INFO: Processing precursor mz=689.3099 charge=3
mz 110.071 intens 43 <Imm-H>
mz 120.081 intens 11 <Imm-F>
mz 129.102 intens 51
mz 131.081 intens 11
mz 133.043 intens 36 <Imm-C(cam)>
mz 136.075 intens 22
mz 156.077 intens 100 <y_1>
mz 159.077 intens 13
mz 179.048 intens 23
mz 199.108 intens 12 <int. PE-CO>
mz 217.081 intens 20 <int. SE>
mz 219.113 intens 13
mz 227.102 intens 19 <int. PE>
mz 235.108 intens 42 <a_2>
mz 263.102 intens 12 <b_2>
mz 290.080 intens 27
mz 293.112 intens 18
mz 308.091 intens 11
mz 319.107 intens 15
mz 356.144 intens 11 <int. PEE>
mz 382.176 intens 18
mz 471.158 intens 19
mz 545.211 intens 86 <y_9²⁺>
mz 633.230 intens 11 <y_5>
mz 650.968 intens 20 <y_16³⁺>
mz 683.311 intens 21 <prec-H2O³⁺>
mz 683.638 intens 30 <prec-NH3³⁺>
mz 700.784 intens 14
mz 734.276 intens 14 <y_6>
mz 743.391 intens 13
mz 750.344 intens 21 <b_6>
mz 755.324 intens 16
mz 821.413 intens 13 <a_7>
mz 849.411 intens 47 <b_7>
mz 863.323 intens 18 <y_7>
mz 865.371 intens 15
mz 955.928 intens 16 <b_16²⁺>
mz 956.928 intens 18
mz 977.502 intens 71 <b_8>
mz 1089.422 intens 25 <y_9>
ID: DFTTREVKPEETTC(cam)SEH [confident]
Molecular formula: C85H132N24O34S
Calculated monoisotopic mass: 2064.9058 Da
Mass error: +1.0 ppm
From protein: Mitochondrial import inner membrane translocase subunit Tim9 (TIMM9, Q9Y5J7)
Residues: 35-51
Taxon: Homo sapiens
Neutral mass: 2064.908 Da
Order not fixed by the main ion series: T3-E6, P9-E10, T13-E16

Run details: Organism of origin: Homo sapiens. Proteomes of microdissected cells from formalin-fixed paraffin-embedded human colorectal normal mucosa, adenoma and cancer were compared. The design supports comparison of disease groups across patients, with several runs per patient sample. Conditions of this sample: material: colorectal tissue, microdissected cells (FFPE); clinical group: cancer. Fragmentation | HCD.